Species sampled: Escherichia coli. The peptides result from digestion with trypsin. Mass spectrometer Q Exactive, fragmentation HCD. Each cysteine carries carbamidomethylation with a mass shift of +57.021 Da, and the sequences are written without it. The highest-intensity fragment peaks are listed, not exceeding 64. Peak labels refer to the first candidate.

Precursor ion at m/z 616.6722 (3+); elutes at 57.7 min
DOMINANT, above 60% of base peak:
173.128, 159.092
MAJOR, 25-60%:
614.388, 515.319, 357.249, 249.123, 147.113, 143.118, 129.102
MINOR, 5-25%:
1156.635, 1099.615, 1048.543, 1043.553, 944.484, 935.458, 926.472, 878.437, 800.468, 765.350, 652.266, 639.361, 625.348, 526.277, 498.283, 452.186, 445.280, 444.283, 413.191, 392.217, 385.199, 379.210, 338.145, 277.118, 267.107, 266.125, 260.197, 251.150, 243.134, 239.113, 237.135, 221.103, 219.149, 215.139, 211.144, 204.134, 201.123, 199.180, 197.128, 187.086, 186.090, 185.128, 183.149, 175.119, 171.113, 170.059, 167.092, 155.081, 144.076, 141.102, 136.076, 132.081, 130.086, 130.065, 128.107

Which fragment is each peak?
y1-H2O (129.102), y1-NH3 (130.086), a2 (143.118), y1 (147.113), imm W (159.092), b2 (171.113), y2 (260.197), int(AEH) (338.145), y3 (357.249), y4 (444.283), int(EHQG) (452.186), y5 (515.319), y6 (614.388), y7 (800.468), b9 (935.458), b10 (1048.543), y10 (1099.615)

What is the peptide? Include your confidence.
GLIAEHQGELWVASPLK
Estimated probability: 0.99

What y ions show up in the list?
y1, y2, y3, y4, y5, y6, y7 and y10.